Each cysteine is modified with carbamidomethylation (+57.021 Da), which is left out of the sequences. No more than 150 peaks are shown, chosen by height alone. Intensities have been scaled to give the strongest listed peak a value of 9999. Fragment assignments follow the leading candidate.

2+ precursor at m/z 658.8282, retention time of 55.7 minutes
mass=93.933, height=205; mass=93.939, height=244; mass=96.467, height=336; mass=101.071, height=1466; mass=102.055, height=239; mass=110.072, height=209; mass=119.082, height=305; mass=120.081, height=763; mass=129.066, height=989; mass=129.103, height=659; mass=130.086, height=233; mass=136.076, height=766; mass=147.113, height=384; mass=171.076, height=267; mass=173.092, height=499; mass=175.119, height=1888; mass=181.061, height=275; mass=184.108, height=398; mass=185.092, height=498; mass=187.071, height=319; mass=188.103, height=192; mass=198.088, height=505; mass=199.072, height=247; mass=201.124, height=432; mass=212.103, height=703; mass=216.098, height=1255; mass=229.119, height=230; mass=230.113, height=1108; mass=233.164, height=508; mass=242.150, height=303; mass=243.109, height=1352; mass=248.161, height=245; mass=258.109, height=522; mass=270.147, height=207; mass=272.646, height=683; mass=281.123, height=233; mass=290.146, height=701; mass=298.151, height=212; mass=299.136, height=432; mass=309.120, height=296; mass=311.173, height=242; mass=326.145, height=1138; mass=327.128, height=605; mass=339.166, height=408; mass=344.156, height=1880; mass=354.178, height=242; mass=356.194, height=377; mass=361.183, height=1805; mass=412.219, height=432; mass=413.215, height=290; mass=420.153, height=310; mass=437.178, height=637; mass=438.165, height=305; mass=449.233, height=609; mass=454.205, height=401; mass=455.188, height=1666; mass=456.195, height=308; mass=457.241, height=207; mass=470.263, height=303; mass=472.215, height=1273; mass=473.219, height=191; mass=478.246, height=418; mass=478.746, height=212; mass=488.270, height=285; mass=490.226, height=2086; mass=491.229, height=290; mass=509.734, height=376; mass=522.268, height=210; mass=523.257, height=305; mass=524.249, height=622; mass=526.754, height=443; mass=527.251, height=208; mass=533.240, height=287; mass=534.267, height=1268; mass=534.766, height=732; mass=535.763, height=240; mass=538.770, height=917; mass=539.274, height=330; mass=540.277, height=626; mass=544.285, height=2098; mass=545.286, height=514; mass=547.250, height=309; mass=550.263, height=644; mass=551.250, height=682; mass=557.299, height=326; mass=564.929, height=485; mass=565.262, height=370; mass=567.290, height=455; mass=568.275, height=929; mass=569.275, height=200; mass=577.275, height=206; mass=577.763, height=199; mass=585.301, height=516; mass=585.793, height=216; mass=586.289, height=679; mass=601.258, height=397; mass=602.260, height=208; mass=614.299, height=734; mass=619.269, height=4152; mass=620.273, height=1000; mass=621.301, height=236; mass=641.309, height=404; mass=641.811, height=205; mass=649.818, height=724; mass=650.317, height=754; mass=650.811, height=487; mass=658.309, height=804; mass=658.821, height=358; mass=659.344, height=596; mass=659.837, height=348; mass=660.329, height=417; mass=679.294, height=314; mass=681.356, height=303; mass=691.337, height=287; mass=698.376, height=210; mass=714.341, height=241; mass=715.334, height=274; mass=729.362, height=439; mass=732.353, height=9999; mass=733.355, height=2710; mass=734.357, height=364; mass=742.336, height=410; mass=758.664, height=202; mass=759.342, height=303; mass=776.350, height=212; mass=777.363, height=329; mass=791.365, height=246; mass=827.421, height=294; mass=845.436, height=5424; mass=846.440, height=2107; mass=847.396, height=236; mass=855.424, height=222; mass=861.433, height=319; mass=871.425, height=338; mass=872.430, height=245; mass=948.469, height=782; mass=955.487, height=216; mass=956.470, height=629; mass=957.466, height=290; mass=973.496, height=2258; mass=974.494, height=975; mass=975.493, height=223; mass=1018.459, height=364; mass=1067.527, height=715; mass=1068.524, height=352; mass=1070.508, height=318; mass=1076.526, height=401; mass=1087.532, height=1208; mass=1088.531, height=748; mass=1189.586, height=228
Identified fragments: 175.119 y1+, 290.146 y2+, 361.183 y3+, 490.226 y4+, 619.269 y5+, 732.353 y6+, 845.436 y7+, 973.496 y8+, 1087.532 y9+, 129.066 b2+, 230.113 b3+, 344.156 b4+, 472.215 b5+, 585.301 b6+, 827.421 b8+, 956.470 b9+, 601.258 y5-H2O+, 714.341 y6-H2O+, 955.487 y8-H2O+, 478.246 y8-H2O++, 1070.508 y9-NH3+, 585.793 y10-H2O++, 586.289 y10-NH3++, 212.103 b3-H2O+, 326.145 b4-H2O+, 327.128 b4-NH3+, 454.205 b5-H2O+, 455.188 b5-NH3+, 567.290 b6-H2O+, 568.275 b6-NH3+, 681.356 b7-NH3+, 101.071 a2+, 649.818 precursor-H2O++, 650.317 precursor-NH3++, 173.092 internal AT, 187.071 internal AD, 188.103 internal TN-CO, 198.088 internal TN-H2O, 216.098 internal TN, 242.150 internal QI, 243.109 internal NQ, 356.194 internal NQI, 457.241 internal TNQI, 102.055 E immonium, 456.195 b5-NH3+ iso1, 473.219 b5+ iso1, 478.746 y8-H2O++ iso1, 491.229 y4+ iso1, 569.275 b6-NH3+ iso1, 602.260 y5-H2O+ iso1, 620.273 y5+ iso1, 733.355 y6+ iso1, 734.357 y6+ iso2, 846.440 y7+ iso1, 957.466 b9+ iso1, 974.494 y8+ iso1, 975.493 y8+ iso2, 1088.531 y9+ iso1
Assignment: GATNQILEEADR
Certainty: very strong, 99%
Calculated monoisotopic mass: 1315.6368 Da
Source protein: T-complex protein 1 subunit beta (WBGene00112286, A0A2A6B8V0)
Order taken from the database: G1-A2

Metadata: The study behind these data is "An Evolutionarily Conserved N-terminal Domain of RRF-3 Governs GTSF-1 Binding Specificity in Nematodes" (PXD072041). The study covers Caenorhabditis briggsae and Pristionchus pacificus. Recorded for this sample: material: whole animals (gravid adults); genotype: wild type; treatment: IgG control (rabbit IgG); time: adult; extract: immunoprecipitation. Proteolysis was carried out with trypsin. Setup: Q Exactive Plus, HCD.